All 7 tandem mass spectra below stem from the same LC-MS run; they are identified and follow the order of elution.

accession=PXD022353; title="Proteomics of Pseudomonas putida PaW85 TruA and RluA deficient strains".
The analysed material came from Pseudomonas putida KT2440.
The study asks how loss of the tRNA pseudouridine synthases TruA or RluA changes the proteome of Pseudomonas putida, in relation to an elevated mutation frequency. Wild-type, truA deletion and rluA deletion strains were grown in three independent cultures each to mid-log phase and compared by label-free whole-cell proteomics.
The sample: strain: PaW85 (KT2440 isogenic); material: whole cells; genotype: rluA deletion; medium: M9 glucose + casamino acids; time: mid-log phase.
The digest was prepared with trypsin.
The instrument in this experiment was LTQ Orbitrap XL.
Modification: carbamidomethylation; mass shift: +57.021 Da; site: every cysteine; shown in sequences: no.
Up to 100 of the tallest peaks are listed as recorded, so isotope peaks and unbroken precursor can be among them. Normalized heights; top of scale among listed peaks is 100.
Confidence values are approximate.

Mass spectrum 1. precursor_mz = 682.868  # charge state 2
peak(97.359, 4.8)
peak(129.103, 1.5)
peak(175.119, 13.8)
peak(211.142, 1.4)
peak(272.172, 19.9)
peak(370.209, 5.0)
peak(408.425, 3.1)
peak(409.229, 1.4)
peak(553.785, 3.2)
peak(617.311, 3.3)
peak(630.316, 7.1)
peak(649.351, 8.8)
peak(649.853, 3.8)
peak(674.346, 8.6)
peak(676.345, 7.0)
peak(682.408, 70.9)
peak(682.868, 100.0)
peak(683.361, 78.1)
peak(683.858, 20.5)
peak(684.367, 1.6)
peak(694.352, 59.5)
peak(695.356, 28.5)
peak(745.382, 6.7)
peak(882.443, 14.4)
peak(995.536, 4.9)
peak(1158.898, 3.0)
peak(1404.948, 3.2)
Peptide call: LQQLHAQHHPR [0.99]
PTMs: none | Chemical formula: C59H93N23O15 | Calculated monoisotopic mass: 1363.7221 Da | Cleavages seen: 7 of 10 | Protein's organism: Pseudomonas putida | Measured neutral mass: 1363.721 Da
Peak annotations: [(175.12, "y1"), (272.17, "y2"), (370.21, "b3"), (409.23, "y3"), (553.79, "y9-NH3++"), (674.35, "y5"), (682.87, "precursor++"), (745.38, "y6"), (882.44, "y7"), (995.54, "y8")]

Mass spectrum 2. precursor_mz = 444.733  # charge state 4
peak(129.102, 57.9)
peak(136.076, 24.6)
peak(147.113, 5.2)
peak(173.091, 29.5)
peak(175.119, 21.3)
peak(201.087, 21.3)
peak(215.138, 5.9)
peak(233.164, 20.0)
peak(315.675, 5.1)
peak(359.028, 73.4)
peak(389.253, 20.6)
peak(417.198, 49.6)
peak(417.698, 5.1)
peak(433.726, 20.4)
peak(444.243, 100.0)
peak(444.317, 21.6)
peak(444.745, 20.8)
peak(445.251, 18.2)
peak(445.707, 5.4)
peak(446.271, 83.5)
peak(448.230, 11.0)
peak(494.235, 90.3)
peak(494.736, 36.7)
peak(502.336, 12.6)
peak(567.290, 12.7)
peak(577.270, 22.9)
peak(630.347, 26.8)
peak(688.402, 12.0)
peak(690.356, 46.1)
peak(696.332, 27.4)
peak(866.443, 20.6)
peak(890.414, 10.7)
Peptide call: KFIIADTPGHEQYTR [0.99]
PTMs: none | Chemical formula: C80H122N22O24 | Calculated monoisotopic mass: 1774.9002 Da | Cleavages seen: 9 of 14 | Protein's organism: Pseudomonas putida | Measured neutral mass: 1774.903 Da
Peak annotations: [(136.08, "Y immonium"), (175.12, "y1"), (389.25, "b3"), (417.20, "y6++"), (417.70, "y6++ isotope"), (494.24, "y8++"), (494.74, "y8++ isotope"), (502.34, "b4"), (567.29, "y4"), (688.40, "b6"), (696.33, "y5"), (890.41, "y7")]

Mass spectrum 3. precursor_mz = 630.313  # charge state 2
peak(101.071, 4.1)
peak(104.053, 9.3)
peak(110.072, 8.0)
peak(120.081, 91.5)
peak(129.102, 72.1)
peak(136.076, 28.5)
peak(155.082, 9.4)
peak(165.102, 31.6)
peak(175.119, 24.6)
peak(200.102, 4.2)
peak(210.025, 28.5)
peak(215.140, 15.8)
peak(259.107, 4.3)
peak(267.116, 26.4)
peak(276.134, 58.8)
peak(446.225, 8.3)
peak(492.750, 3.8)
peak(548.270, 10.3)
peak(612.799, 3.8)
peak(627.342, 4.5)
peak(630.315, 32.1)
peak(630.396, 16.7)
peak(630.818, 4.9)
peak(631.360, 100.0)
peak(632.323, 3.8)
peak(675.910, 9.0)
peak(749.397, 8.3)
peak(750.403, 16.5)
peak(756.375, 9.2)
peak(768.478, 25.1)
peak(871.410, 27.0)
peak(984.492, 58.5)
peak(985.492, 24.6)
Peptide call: FQLDEHLMAR [0.99]
PTMs: none | Chemical formula: C55H86N16O16S | Calculated monoisotopic mass: 1258.6128 Da | Cleavages seen: 5 of 9 | Protein's organism: Pseudomonas putida | Measured neutral mass: 1258.611 Da
Peak annotations: [(101.07, "Q immonium"), (104.05, "M immonium"), (110.07, "H immonium"), (120.08, "F immonium"), (175.12, "y1"), (259.11, "b2-NH3"), (276.13, "b2"), (492.75, "y8++"), (548.27, "y9-NH3++"), (627.34, "y5"), (630.32, "precursor++"), (630.82, "precursor++ isotope"), (756.38, "y6"), (871.41, "y7"), (984.49, "y8"), (985.49, "y8 isotope")]

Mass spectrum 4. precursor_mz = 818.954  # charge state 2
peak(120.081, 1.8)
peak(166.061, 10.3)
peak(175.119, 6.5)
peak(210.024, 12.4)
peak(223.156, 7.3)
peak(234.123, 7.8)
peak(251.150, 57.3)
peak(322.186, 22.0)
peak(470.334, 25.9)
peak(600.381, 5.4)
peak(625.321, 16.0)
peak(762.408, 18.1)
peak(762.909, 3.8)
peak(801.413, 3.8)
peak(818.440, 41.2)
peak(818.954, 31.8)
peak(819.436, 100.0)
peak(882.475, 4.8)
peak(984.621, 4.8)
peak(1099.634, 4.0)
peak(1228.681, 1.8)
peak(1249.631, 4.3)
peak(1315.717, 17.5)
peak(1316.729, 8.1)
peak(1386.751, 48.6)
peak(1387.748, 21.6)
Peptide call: LHASEDASLIGGVVIR [0.99]
PTMs: none | Chemical formula: C71H121N21O23 | Calculated monoisotopic mass: 1635.8944 Da | Cleavages seen: 8 of 15 | Protein's organism: Pseudomonas putida | Measured neutral mass: 1635.893 Da
Peak annotations: [(175.12, "y1"), (223.16, "a2"), (251.15, "b2"), (322.19, "b3"), (600.38, "y6"), (762.41, "y15++"), (762.91, "y15++ isotope"), (818.95, "precursor++"), (984.62, "y10"), (1099.63, "y11"), (1228.68, "y12"), (1315.72, "y13"), (1316.73, "y13 isotope"), (1386.75, "y14"), (1387.75, "y14 isotope")]

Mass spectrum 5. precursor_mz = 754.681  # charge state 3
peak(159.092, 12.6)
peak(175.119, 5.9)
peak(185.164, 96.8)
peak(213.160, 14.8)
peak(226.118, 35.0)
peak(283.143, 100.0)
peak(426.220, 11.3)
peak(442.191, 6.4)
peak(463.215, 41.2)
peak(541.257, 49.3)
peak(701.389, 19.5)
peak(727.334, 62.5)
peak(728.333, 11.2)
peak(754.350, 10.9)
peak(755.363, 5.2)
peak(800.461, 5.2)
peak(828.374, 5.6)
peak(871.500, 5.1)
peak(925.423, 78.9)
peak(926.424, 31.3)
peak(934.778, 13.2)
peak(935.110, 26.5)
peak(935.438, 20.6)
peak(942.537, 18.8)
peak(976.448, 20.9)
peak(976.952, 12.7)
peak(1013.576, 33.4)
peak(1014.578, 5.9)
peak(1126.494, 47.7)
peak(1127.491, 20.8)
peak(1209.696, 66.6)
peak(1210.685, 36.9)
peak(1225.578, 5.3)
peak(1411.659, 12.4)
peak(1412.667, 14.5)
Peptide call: YFPQSEVWVSNPTWDNHR [0.99]
PTMs: none | Chemical formula: C104H140N28O30 | Calculated monoisotopic mass: 2261.0290 Da | Cleavages seen: 10 of 17 | Protein's organism: Pseudomonas putida | Measured neutral mass: 2261.021 Da
Peak annotations: [(159.09, "W immonium"), (175.12, "y1"), (226.12, "int(PQ)"), (283.14, "a2"), (426.22, "y3"), (442.19, "int(PQSE)"), (463.22, "y7++"), (541.26, "y4"), (727.33, "y5"), (728.33, "y5 isotope"), (828.37, "y6"), (925.42, "y7"), (926.42, "y7 isotope"), (976.45, "y16++"), (976.95, "y16++ isotope"), (1126.49, "y9"), (1127.49, "y9 isotope"), (1225.58, "y10"), (1411.66, "y11"), (1412.67, "y11 isotope")]

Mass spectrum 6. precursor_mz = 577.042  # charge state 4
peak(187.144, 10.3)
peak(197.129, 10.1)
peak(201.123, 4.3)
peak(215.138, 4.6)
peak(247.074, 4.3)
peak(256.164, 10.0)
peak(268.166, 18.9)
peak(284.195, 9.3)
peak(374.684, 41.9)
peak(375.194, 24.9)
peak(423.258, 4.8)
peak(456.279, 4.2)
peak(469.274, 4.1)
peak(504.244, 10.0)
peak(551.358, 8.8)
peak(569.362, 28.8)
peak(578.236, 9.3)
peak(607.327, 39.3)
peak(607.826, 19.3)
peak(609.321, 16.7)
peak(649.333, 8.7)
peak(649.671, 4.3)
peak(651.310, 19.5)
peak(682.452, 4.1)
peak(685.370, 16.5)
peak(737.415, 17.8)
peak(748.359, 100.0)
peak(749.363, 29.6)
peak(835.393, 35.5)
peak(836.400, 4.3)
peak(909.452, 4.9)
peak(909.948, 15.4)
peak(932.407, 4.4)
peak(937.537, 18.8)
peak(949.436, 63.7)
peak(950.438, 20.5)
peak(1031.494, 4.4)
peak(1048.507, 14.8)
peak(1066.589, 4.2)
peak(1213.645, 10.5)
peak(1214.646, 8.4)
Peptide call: MDLKGFDEGVFESIKADYLK [0.99]
PTMs: none | Chemical formula: C105H161N23O33S | Calculated monoisotopic mass: 2304.1348 Da | Cleavages seen: 10 of 19 | Protein's organism: Pseudomonas putida | Measured neutral mass: 2304.139 Da
Peak annotations: [(247.07, "b2"), (423.26, "y3"), (469.27, "y8++"), (607.33, "y10++"), (607.83, "y10++ isotope"), (609.32, "y5"), (649.33, "y17+++"), (649.67, "y17+++ isotope"), (685.37, "y12++"), (737.42, "y6"), (909.45, "y16++"), (937.54, "y8"), (1066.59, "y9"), (1213.65, "y10"), (1214.65, "y10 isotope")]

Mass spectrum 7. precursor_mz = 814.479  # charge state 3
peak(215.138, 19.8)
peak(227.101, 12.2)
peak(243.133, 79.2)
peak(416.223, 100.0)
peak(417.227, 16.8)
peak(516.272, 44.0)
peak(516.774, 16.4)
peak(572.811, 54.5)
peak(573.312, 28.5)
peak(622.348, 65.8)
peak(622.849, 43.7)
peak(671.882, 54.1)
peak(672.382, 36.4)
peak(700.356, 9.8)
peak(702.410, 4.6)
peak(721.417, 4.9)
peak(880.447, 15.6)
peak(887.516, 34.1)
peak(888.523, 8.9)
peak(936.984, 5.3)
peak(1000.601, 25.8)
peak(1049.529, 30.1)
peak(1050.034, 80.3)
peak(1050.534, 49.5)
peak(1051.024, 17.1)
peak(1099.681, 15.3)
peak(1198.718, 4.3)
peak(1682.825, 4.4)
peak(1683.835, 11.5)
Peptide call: IAVHRPQGGDLVVVLSVIDNLVK [0.90]
PTMs: none | Chemical formula: C110H189N31O31 | Calculated monoisotopic mass: 2440.4166 Da | Cleavages seen: 6 of 22 | Protein's organism: Pseudomonas putida | Measured neutral mass: 2440.415 Da
Peak annotations: [(516.27, "b10++"), (516.77, "b10++ isotope"), (572.81, "b11++"), (573.31, "b11++ isotope"), (622.35, "b12++"), (622.85, "b12++ isotope"), (671.88, "b13++"), (672.38, "b13++ isotope"), (721.42, "b14++"), (887.52, "y8"), (888.52, "y8 isotope"), (1000.60, "y9"), (1099.68, "y10")]